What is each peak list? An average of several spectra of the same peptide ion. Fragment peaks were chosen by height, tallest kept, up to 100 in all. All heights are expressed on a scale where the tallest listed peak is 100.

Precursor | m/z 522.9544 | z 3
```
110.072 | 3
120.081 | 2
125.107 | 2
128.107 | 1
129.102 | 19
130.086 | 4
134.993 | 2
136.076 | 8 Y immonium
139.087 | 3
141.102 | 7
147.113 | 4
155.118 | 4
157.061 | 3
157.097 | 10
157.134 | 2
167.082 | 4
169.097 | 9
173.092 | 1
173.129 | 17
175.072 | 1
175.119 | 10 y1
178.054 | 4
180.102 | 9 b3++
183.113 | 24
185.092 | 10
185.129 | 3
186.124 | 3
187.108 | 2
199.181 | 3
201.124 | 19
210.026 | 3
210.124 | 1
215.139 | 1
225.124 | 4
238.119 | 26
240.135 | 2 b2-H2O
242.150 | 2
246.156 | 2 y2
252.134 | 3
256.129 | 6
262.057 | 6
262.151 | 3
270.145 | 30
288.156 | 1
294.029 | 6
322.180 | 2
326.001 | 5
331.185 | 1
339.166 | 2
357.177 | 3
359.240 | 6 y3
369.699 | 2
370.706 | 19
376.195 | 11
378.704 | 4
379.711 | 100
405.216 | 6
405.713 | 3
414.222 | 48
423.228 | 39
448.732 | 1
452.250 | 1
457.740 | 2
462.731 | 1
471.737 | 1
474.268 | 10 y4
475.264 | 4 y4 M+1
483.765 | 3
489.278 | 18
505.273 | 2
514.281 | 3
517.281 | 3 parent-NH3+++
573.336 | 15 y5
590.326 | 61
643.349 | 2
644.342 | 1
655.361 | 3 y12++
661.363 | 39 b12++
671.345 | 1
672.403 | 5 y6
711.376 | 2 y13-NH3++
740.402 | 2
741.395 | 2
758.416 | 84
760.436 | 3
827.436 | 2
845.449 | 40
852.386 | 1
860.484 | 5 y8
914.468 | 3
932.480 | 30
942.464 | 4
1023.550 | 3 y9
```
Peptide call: KETGKYTSVVDLAR
Probability correct: 90%
Close rivals: none close
Modifications: none
Chemical formula: C68H115N19O23
Matched intensity: 14%
Cleavages seen: 10 of 13
Protein match: Putative uncharacterized protein YdfE (ydfE, Q47138)
Residues: 204-217
Taxon: Escherichia coli
Order taken from the database: K1-E2, G4-K5, T7-S8

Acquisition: Material from Escherichia coli was analysed. Fragmentation technique: HCD.